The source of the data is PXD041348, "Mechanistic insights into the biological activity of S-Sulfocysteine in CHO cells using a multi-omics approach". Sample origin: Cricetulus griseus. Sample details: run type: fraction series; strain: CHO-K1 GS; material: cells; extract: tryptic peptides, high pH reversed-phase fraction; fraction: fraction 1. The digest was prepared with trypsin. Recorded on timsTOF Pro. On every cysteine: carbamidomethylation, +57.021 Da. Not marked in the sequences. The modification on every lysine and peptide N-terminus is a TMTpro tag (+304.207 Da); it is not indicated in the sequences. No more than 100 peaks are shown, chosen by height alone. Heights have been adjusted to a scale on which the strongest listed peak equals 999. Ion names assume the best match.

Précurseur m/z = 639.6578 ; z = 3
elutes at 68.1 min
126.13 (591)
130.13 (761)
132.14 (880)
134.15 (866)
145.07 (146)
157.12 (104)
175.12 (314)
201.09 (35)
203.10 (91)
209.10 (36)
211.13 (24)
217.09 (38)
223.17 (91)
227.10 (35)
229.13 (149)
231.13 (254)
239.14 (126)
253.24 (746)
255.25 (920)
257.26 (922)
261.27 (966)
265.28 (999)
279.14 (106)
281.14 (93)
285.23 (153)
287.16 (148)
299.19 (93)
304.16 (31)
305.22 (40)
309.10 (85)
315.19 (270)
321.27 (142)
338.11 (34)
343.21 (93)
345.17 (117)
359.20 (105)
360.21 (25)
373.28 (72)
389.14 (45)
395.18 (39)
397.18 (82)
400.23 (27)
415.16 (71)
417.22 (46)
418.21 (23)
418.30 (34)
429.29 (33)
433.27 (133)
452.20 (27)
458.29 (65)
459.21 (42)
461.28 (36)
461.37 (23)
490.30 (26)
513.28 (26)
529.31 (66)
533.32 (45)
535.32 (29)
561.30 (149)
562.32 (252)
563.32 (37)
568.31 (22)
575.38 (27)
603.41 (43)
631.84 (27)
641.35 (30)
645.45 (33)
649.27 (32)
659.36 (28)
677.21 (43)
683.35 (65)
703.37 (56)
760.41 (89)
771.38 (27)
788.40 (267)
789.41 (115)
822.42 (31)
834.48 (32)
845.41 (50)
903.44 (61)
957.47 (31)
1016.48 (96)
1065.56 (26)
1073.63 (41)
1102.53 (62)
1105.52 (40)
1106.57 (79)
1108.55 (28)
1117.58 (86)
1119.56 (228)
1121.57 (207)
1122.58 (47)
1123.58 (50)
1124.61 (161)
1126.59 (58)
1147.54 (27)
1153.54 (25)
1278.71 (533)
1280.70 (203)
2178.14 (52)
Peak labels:
175.12 → y1
359.20 → y3
529.31 → y5
845.41 → y9
1016.48 → y11
433.27 → b1
562.32 → b2
659.36 → b3
788.40 → b4
683.35 → y7-H2O
641.35 → b3-H2O
771.38 → b4-NH3
305.22 → cleaved tag
126.13 → tag reporter
130.13 → tag reporter
132.14 → tag reporter
134.15 → tag reporter
360.21 → y3 13C
563.32 → b2 13C
789.41 → b4 13C
Proposed sequence: QEPELNGGSGDAVPSR
Estimated probability: 0.90
Could also be: none found
Molecular formula: C73[13C]7H130N22[15N]2O30
Calculated mass: 1915.9560 Da
Error: -2.3 ppm
Matched intensity: 31%
Bond coverage: 9 of 15
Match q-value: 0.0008
Protein: Nuclear autoantigenic sperm protein (Nasp, A0A8C2QDE0)
Organism: Cricetulus griseus
Neutral mass: 1915.952 Da
Residues whose order the peaks leave open: N6-G7, G8-D11, A12-V13, P14-S15